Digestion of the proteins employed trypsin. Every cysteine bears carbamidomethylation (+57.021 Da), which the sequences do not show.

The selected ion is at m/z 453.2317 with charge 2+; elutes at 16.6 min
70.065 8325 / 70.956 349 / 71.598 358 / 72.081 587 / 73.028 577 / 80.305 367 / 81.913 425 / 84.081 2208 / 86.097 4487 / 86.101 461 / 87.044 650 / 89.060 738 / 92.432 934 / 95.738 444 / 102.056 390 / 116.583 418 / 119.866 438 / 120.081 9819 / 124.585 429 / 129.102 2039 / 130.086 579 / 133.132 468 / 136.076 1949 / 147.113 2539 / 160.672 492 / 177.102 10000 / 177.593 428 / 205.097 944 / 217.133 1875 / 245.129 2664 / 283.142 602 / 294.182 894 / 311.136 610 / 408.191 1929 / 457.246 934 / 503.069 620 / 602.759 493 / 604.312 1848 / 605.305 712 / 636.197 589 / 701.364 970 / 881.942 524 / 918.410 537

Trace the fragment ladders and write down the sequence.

The 2+ precursor ion, m/z 453.2317, has neutral mass 904.449 Da.

The y ions, taken from the C-terminus, build up from water plus a proton (19.018):
y1 147.113: +128.095 = K
y2 294.182: +147.069 = F
y3 457.246: +163.064 = Y
y4 604.312: +147.066 = F
y5 701.364: +97.052 = P
The gap from the last y ion to the whole peptide (MH+) is 204.09, which corresponds to a gap that may be F + G (this step gives no order)

Sequence with mass gaps: {204.09}PFYFK.

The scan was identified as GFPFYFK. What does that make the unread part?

- GF: calculated 204.090, observed 204.09
Its calculated mass is 904.448 Da, and the precursor gives 904.449.

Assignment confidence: 99%
Ions assigned: 177.10 (a2); 120.08 (imm F); 70.07 (imm P); 245.13 (int. FP); 147.11 (y1); 84.08 (imm K-NH3); 129.10 (y1-H2O); 136.08 (imm Y); 408.19 (int. PFY); 217.13 (int. FP-CO); 604.31 (y4); 701.36 (y5); 205.10 (b2); 457.25 (y3); 294.18 (y2); 605.31 (y4 isotope); 311.14 (int. FY); 283.14 (int. FY-CO); 130.09 (y1-NH3)